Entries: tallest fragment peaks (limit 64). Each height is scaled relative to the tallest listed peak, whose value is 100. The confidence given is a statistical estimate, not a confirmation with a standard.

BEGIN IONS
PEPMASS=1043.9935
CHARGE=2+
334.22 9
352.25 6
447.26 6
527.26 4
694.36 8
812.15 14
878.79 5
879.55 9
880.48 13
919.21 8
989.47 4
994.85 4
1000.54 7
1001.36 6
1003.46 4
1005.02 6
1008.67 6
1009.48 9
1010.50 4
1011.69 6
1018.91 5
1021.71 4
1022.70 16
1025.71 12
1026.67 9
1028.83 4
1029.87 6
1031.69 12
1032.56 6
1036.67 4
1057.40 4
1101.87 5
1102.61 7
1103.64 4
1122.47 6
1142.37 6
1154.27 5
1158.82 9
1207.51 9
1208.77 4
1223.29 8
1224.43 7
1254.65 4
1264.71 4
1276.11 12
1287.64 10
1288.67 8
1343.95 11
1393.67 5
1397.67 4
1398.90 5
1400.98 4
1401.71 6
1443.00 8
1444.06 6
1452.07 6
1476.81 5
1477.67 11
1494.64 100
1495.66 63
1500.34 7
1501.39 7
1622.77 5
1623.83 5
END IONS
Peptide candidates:
#1 SYTLKPGSMIEWSNC(cam)WK	0.99
Modifications: carbamidomethylation on C15 | Share of listed intensity explained: 50% | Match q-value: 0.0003 | Neutral mass: 2085.972 Da | Residues whose order the peaks leave open: G7-M9, S13-K17
Fragment annotation: 334.22 (b3-H2O); 352.25 (b3); 447.26 (b4-H2O); 694.36 (y5); 812.15 (y13^2); 880.48 (y6); 919.21 (y15^2); 1000.54 (y16^2); 1009.48 (y7); 1010.50 (y7+i); 1122.47 (y8); 1207.51 (b11); 1393.67 (b12); 1397.67 (y11); 1476.81 (y12-H2O); 1477.67 (y12-NH3); 1494.64 (y12); 1495.66 (y12+i); 1622.77 (y13); 1623.83 (y13+i)

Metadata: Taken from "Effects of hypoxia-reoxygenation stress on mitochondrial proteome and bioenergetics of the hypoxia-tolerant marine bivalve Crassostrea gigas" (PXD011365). Source organism: Magallana gigas. Recorded for this sample: material: gill mitochondria; extract: phosphoprotein-enriched mitochondrial proteins. Enzyme used for proteolysis: trypsin. Expect fragment mass errors of up to 0.5 m/z.